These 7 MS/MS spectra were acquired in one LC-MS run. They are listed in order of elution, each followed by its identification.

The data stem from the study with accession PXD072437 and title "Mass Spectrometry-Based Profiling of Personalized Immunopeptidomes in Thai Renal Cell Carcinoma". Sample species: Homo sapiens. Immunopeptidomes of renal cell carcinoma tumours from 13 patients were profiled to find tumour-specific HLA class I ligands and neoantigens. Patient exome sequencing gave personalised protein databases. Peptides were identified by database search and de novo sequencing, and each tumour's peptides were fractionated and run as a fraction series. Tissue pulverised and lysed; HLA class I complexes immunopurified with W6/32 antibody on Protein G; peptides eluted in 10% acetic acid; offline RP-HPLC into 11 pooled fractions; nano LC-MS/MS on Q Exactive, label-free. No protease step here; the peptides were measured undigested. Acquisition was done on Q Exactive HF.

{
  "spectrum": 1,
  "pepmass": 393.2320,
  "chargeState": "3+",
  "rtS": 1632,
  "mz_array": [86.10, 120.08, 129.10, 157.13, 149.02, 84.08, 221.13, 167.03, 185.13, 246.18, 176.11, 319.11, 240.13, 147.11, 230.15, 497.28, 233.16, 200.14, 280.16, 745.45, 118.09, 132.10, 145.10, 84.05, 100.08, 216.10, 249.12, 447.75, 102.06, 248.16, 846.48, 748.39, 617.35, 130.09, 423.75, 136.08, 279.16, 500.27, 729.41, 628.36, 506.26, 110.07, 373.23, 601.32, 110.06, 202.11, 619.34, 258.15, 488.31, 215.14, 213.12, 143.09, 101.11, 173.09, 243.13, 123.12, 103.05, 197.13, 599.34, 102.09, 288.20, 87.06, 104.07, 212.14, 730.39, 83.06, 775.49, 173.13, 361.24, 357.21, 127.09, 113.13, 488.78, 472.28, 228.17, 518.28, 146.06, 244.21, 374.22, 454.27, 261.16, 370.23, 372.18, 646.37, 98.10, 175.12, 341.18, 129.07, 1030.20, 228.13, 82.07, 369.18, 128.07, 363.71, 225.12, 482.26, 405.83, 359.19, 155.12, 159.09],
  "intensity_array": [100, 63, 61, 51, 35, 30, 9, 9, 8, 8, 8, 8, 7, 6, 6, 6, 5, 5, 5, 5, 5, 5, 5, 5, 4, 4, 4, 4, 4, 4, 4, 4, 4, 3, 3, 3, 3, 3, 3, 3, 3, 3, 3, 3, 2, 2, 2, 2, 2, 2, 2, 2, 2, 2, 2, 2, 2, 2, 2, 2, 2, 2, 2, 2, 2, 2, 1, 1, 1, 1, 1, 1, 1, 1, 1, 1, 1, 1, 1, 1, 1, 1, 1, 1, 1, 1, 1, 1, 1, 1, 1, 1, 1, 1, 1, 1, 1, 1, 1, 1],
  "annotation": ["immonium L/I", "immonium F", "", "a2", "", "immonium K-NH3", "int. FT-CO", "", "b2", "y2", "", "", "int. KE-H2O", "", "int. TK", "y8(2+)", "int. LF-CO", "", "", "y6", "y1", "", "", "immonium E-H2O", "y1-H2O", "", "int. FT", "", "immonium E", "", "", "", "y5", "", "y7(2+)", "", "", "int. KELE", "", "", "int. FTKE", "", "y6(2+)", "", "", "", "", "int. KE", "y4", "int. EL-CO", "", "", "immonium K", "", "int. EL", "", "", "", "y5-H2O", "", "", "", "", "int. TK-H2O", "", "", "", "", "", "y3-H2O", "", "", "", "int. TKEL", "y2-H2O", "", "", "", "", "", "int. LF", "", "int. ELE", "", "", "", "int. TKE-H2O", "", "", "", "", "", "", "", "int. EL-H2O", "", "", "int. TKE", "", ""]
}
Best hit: ALFTKELEKV
Chance of being right: 99%
Alternatives: none found
Mods: none; Elemental formula: C55H92N12O16; Cleavages seen: 7 of 9

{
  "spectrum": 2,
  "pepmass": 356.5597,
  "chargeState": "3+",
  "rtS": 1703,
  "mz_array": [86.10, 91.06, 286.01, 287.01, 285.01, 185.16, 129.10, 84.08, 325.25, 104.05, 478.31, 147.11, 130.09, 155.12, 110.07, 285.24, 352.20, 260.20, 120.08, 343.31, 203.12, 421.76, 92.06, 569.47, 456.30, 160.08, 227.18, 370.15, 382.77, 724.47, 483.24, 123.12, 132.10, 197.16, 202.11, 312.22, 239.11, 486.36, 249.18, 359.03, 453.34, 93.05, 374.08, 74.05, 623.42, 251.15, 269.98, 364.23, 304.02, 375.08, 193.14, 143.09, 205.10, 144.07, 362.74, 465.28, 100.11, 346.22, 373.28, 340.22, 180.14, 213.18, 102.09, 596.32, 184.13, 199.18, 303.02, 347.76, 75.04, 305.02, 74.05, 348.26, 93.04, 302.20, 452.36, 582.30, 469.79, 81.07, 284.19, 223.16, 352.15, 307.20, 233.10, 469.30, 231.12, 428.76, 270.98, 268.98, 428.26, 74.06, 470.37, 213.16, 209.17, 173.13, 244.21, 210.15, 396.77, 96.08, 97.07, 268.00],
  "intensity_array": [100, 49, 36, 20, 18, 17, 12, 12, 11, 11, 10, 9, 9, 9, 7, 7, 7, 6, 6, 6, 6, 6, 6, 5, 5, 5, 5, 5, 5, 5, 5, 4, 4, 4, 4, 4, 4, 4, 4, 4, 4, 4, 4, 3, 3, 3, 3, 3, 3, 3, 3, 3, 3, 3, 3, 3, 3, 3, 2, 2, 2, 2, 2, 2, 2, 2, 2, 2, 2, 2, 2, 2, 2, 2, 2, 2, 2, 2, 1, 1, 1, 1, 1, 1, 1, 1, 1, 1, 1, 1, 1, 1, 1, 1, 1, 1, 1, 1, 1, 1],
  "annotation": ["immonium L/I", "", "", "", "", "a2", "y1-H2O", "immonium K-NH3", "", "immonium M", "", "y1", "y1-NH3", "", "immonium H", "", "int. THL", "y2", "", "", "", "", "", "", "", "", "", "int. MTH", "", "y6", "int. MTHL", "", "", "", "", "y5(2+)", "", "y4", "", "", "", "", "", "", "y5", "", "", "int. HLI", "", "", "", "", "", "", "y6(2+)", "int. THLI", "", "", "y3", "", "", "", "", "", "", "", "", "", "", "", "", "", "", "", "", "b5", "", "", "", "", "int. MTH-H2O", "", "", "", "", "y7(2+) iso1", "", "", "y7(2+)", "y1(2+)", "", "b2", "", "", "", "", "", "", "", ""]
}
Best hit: LVMTHLILK
Chance of being right: 99%
Alternatives: none found
Mods: none; Elemental formula: C50H90N12O11S; Cleavages seen: 7 of 8

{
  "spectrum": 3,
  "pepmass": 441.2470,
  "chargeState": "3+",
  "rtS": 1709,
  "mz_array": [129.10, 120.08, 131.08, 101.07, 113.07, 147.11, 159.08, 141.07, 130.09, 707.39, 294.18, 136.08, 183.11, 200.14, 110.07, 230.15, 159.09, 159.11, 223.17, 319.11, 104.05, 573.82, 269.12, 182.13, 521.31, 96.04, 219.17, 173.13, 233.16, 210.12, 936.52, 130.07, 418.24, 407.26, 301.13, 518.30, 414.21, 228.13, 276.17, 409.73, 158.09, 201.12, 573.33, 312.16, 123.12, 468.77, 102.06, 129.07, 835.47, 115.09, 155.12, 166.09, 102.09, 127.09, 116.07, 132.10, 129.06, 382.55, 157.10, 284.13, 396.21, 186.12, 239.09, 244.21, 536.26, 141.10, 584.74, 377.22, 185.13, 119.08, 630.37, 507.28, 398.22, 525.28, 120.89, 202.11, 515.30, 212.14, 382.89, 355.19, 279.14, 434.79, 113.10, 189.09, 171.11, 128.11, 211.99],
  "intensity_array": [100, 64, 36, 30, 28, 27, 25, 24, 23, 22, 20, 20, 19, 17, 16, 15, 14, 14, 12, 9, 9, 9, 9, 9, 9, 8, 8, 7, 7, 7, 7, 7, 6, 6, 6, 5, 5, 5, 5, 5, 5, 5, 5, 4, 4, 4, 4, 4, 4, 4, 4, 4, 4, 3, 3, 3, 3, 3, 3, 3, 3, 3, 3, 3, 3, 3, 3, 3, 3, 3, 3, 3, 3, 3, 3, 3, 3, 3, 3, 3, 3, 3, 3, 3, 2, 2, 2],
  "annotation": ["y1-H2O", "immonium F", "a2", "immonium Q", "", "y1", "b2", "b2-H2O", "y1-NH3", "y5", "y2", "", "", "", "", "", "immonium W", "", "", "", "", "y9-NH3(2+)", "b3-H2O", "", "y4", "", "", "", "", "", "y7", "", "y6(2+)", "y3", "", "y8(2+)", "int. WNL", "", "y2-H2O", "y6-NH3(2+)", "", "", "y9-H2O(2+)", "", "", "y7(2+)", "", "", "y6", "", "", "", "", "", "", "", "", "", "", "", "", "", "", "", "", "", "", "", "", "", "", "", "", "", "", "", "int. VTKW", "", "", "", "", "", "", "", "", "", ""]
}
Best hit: GTQVTKWNLFK
Chance of being right: 99%
Alternatives: none found
Mods: none; Elemental formula: C62H96N16O16; Cleavages seen: 9 of 10

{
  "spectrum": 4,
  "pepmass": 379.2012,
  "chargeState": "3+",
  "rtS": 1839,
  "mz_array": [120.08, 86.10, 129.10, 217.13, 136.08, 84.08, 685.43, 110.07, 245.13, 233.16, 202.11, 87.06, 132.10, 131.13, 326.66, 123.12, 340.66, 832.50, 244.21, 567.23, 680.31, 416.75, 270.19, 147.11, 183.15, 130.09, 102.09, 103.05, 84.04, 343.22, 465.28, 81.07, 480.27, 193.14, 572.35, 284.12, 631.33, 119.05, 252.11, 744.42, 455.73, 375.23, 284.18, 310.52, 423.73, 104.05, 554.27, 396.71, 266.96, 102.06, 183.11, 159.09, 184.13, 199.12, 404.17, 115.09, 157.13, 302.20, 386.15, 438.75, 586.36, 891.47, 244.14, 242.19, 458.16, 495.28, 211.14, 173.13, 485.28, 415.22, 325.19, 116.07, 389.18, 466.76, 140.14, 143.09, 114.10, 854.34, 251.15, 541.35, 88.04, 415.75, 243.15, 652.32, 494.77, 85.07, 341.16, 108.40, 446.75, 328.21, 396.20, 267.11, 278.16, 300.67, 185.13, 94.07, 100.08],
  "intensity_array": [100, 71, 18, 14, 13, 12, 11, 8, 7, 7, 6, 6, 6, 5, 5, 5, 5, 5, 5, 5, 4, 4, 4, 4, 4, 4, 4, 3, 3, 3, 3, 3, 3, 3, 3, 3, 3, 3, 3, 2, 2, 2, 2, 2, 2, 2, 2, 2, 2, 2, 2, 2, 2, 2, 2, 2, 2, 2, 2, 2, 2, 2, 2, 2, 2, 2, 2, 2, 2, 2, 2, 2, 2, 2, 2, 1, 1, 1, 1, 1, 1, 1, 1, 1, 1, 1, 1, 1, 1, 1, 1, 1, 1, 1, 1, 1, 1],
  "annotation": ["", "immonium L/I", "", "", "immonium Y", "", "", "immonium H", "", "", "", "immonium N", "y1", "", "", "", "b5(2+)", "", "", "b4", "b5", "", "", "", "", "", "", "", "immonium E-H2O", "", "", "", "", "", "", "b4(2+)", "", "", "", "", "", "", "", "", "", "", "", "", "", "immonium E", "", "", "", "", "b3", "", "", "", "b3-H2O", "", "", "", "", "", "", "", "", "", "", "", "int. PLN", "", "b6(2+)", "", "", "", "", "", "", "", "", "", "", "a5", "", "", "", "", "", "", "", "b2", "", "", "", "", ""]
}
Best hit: HEHYIPLNL
Chance of being right: 95%
Alternatives: none found
Mods: none; Elemental formula: C53H78N14O14; Cleavages seen: 6 of 8

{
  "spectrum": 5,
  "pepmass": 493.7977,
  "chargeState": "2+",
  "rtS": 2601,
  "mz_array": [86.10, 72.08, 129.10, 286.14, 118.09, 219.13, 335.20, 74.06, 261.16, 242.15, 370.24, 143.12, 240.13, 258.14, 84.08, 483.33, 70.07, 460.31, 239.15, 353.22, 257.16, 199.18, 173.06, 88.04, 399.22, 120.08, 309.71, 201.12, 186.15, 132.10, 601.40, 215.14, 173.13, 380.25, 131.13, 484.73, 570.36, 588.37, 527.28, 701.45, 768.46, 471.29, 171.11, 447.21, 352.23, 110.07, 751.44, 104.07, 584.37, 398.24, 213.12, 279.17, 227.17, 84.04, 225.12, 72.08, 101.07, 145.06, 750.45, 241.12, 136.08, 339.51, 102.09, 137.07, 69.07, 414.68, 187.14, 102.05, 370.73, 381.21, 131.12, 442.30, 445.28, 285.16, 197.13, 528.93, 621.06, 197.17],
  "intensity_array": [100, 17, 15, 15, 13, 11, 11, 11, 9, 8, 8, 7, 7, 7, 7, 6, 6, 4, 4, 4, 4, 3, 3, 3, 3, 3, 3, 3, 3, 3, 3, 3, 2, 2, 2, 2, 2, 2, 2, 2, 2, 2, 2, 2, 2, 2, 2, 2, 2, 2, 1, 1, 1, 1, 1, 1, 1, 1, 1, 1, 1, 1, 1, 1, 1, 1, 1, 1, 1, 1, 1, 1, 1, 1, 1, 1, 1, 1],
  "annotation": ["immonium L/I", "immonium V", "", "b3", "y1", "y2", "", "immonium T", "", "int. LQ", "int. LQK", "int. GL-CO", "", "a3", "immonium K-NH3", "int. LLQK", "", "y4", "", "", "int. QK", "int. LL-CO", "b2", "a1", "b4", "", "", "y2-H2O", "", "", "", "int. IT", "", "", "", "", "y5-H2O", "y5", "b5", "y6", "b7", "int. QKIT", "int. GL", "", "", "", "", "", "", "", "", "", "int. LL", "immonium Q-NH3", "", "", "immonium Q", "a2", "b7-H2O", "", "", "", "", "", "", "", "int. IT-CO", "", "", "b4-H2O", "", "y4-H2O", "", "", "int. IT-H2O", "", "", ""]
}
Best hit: DGLLQKITV
Chance of being right: 98%
Alternatives: none found
Mods: none; Elemental formula: C44H79N11O14; Cleavages seen: 6 of 8

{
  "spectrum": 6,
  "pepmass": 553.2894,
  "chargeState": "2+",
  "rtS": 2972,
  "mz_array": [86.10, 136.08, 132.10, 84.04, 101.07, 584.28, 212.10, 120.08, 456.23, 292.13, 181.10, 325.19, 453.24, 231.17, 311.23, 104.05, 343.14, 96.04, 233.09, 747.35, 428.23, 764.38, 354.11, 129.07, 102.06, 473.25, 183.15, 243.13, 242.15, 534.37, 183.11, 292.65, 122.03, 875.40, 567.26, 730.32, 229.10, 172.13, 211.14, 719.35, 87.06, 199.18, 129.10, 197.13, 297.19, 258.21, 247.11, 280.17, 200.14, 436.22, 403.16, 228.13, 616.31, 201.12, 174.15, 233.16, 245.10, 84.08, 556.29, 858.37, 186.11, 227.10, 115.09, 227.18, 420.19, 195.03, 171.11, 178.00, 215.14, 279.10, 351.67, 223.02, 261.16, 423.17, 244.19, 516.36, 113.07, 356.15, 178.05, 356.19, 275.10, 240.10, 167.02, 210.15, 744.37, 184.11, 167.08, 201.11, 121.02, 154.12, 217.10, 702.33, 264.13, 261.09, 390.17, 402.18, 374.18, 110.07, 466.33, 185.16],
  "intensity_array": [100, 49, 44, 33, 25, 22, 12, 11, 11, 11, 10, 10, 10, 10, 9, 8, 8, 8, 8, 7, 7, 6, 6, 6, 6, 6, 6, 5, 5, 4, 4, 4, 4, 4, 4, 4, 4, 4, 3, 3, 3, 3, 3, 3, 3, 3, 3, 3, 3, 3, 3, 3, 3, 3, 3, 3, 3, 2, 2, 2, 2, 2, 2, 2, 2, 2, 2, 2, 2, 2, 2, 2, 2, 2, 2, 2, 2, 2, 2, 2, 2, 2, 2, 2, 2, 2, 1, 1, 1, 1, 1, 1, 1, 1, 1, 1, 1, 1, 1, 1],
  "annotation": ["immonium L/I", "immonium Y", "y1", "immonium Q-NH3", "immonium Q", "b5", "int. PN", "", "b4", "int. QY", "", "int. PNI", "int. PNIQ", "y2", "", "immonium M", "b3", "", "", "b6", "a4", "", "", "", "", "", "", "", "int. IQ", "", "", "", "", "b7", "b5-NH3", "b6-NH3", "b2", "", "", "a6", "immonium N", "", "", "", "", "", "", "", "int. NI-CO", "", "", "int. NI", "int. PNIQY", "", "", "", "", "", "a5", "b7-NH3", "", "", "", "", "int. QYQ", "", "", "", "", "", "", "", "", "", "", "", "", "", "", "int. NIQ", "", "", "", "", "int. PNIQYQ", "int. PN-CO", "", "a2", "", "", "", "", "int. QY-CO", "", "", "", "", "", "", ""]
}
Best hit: MPNIQYQVI
Chance of being right: 99%
Alternatives: none found
Mods: none; Elemental formula: C50H80N12O14S; Cleavages seen: 7 of 8

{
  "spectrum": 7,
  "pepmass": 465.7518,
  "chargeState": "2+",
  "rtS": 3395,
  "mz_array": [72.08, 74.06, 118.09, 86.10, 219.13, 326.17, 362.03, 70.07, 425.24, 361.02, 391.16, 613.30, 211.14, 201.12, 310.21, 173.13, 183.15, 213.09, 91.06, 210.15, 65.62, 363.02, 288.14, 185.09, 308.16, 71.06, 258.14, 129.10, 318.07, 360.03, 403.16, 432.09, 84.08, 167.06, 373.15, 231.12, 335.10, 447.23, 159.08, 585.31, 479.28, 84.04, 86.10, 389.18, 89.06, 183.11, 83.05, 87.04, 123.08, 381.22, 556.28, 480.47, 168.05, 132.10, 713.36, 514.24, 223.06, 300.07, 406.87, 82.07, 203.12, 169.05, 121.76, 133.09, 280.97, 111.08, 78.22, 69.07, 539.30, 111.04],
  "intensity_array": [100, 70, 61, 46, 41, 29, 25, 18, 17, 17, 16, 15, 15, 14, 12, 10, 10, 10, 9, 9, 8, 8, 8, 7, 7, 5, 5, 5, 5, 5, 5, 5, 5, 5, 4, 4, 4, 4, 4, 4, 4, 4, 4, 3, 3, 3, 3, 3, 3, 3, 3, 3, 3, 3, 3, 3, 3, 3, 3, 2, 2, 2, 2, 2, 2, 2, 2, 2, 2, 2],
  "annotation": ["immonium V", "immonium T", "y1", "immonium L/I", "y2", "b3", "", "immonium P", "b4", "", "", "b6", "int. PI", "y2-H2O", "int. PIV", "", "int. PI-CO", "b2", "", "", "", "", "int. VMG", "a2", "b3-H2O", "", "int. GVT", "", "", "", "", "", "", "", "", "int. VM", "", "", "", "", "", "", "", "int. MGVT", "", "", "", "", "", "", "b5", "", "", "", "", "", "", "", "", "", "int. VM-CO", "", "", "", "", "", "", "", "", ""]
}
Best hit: DPIVMGVTV
Chance of being right: 99%
Alternatives: none found
Mods: none; Elemental formula: C41H71N9O13S; Cleavages seen: 7 of 8